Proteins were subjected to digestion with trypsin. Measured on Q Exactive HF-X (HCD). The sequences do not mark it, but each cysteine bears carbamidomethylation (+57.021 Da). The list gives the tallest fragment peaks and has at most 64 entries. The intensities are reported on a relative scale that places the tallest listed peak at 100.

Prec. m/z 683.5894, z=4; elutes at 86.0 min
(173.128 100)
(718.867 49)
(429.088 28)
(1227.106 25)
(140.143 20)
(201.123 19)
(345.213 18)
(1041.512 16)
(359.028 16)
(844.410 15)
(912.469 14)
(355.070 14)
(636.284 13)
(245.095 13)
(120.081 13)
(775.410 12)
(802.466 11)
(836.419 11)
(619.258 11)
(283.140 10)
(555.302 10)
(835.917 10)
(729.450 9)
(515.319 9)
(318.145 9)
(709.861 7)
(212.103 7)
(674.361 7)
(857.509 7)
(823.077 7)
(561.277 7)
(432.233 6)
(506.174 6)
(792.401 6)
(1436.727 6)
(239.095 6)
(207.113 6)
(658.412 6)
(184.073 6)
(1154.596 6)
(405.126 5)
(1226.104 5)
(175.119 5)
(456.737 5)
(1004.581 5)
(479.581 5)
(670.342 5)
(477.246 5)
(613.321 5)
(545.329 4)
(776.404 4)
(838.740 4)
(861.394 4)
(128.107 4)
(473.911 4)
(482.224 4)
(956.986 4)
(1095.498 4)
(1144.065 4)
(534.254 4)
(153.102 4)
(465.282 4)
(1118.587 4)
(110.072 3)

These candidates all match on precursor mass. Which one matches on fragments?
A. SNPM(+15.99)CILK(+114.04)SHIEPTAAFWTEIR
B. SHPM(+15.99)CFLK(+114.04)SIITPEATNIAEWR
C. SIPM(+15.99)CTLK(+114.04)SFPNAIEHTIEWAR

C: SIPM(+15.99)CTLK(+114.04)SFPNAIEHTIEWAR.

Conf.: 99%
Assignments:
ion	m/z
immonium H	110.072
immonium F	120.081
a2	173.128
y1	175.119
b2	201.123
internal PN	212.103
internal PM(+15.99)	245.095
internal PNA	283.140
internal PM(+15.99)C	405.126
y3	432.233
y7^2+	456.737
internal K(+114.04)SF	477.246
y12^3+	479.581
internal PM(+15.99)CT	506.174
y4	561.277
y10^2+	613.321
internal PM(+15.99)CTL	619.258
y11^2+	670.342
y5	674.361
y12-H2O^2+	709.861
y12^2+	718.867
y6	775.410
y13^2+	792.401
y14^2+	835.917
y14^2+ iso1	836.419
y20^3+	844.410
internal PM(+15.99)CTLK(+114.04)	861.394
y7	912.469
y15^2+	956.986
y8	1041.512
y18^2+	1144.065
y9	1154.596
y12	1436.727